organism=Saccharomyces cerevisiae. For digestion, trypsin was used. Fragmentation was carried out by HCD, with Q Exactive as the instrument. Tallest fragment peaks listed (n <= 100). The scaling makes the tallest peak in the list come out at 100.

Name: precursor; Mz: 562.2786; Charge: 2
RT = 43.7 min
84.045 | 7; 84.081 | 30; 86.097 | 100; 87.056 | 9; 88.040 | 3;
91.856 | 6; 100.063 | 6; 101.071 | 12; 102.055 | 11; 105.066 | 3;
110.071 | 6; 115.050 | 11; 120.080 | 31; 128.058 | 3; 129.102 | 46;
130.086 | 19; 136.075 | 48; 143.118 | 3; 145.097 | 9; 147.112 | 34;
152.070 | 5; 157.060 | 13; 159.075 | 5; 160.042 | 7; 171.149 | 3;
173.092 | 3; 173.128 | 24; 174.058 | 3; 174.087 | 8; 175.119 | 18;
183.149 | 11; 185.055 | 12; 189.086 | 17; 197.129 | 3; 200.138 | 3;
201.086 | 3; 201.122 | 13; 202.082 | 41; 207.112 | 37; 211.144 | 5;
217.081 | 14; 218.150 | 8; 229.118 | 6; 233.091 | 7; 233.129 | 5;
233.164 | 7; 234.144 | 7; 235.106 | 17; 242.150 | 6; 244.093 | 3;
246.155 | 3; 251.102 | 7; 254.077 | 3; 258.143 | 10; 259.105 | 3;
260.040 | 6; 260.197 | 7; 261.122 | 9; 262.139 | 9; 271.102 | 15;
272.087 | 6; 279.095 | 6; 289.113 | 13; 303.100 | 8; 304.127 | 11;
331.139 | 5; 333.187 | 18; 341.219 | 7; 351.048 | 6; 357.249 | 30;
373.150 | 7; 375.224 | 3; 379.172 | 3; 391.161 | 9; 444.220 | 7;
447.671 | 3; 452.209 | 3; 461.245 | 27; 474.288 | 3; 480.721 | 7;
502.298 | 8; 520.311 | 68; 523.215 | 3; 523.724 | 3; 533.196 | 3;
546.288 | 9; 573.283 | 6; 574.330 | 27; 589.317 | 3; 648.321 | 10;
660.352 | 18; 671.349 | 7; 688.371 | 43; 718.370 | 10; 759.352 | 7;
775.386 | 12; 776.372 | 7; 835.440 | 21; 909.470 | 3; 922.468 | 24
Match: SNSFNLQSAR (99%)
Modifications: none
Theoretical neutral mass: 1122.5418 Da
Precursor error: +0.8 ppm
Protein match: ATP-dependent helicase FUN30 (FUN30, P31380)
Residues whose order the peaks leave open: S1-N2
Peak identities: 84.045 = immonium Q-NH3; 86.097 = immonium L/I; 87.056 = immonium N; 101.071 = immonium Q; 120.080 = immonium F; 174.087 = a2; 175.119 = y1; 185.055 = b2-NH3; 202.082 = b2; 246.155 = y2; 271.102 = b3-H2O; 272.087 = b3-NH3; 289.113 = b3; 333.187 = y3; 444.220 = y4-NH3; 461.245 = y4; 533.196 = b5-NH3; 574.330 = y5; 671.349 = y6-NH3; 688.371 = y6; 835.440 = y7; 922.468 = y8